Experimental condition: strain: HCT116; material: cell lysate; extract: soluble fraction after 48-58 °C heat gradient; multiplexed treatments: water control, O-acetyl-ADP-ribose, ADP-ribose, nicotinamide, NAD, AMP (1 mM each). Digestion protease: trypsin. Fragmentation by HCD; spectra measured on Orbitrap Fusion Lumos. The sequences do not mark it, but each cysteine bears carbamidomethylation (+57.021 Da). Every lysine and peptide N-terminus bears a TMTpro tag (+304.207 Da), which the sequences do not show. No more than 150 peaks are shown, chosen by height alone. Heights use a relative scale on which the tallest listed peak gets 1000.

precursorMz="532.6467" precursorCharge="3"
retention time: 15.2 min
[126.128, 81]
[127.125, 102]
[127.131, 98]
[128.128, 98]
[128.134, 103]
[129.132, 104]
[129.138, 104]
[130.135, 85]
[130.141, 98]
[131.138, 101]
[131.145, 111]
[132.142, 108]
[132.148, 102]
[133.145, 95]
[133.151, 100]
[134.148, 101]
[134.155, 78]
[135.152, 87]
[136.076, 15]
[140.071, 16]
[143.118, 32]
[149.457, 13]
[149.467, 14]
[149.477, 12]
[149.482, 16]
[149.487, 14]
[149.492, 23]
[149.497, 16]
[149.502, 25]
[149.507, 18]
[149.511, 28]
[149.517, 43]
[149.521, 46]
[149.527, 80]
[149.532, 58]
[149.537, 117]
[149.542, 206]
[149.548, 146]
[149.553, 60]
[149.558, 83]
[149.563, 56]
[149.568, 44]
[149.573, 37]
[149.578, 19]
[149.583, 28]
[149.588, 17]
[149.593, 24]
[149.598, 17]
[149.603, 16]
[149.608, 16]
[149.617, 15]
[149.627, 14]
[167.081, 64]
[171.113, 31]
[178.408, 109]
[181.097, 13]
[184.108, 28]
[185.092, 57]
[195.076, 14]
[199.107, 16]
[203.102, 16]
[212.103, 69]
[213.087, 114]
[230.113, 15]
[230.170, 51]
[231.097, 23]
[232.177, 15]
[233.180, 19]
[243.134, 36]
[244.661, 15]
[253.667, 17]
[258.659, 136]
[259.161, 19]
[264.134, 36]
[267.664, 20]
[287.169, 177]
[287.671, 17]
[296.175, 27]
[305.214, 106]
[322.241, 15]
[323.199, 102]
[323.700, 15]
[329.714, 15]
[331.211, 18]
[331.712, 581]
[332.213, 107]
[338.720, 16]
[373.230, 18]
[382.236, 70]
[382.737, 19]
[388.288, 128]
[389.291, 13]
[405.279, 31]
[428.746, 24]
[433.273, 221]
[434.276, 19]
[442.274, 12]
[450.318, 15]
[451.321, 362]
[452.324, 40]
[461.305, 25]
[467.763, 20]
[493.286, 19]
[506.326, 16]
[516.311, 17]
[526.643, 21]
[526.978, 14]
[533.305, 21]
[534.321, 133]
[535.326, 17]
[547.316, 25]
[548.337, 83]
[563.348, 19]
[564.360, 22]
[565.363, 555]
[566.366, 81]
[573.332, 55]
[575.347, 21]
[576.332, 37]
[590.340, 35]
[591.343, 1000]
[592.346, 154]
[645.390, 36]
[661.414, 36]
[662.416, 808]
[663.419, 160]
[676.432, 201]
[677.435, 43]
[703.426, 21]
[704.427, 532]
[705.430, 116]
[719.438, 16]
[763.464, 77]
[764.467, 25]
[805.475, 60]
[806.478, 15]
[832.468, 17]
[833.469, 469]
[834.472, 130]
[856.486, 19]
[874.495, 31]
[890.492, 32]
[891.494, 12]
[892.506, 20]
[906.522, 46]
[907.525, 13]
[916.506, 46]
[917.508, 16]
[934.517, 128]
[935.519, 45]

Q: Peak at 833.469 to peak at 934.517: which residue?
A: With a residue mass of 101.048, threonine (T) matches the gap of 101.048.

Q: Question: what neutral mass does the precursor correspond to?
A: 1594.918 Da [(m/z − 1.00728) × 3].

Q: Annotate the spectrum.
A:
| m/z | ion |
|---|---|
| 451.321 | y1 +K |
| 565.363 | y2 +N |
| 662.416 | y3 +P |
| 331.712 | y3²⁺ |
| 763.464 | y4 +T |
| 382.236 | y4²⁺ |
| 892.506 | y5 +E |
| 433.273 | b1 +Q |
| 534.321 | b2 +T |
| 591.343 | b3 +G |
| 704.427 | b4 +I |
| 833.469 | b5 +E |
| 934.517 | b6 +T |
| 548.337 | y2-NH3 |
| 645.390 | y3-NH3 |
| 323.199 | y3-NH3²⁺ |
| 373.230 | y4-H2O²⁺ |
| 874.495 | y5-H2O |
| 516.311 | b2-H2O |
| 573.332 | b3-H2O |
| 916.506 | b6-H2O |
| 405.279 | a1 |
| 506.326 | a2 |
| 563.348 | a3 |
| 676.432 | a4 |
| 805.475 | a5 |
| 906.522 | a6 |
| 526.643 | precursor-H2O³⁺ |
| 143.118 | int GI-CO |
| 171.113 | int GI |
| 181.097 | int TP-H2O |
| 184.108 | int PN-CO |
| 199.107 | int TP |
| 203.102 | int ET-CO |
| 212.103 | int PN |
| 213.087 | int ET-H2O |
| 231.097 | int ET |
| 243.134 | int IE |
| 305.214 | whole tag |
| 126.128 | tag reporter |
| 127.125 | tag reporter |
| 127.131 | tag reporter |
| 128.128 | tag reporter |
| 128.134 | tag reporter |
| 129.132 | tag reporter |
| 129.138 | tag reporter |
| 130.135 | tag reporter |
| 130.141 | tag reporter |
| 131.138 | tag reporter |
| 131.145 | tag reporter |
| 132.142 | tag reporter |
| 132.148 | tag reporter |
| 133.145 | tag reporter |
| 133.151 | tag reporter |
| 134.148 | tag reporter |
| 134.155 | tag reporter |
| 135.152 | tag reporter |
| 323.700 | y3-NH3²⁺ isotope |
| 332.213 | y3²⁺ isotope |
| 382.737 | y4²⁺ isotope |
| 434.276 | b1 isotope |
| 452.324 | y1 isotope |
| 526.978 | precursor-H2O³⁺ isotope |
| 535.326 | b2 isotope |
| 566.366 | y2 isotope |
| 592.346 | b3 isotope |
| 663.419 | y3 isotope |
| 677.435 | a4 isotope |
| 705.430 | b4 isotope |
| 764.467 | y4 isotope |
| 806.478 | a5 isotope |
| 834.472 | b5 isotope |
| 907.525 | a6 isotope |
| 917.508 | b6-H2O isotope |
| 935.519 | b6 isotope |

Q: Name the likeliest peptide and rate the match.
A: QTGIETPNK, 99%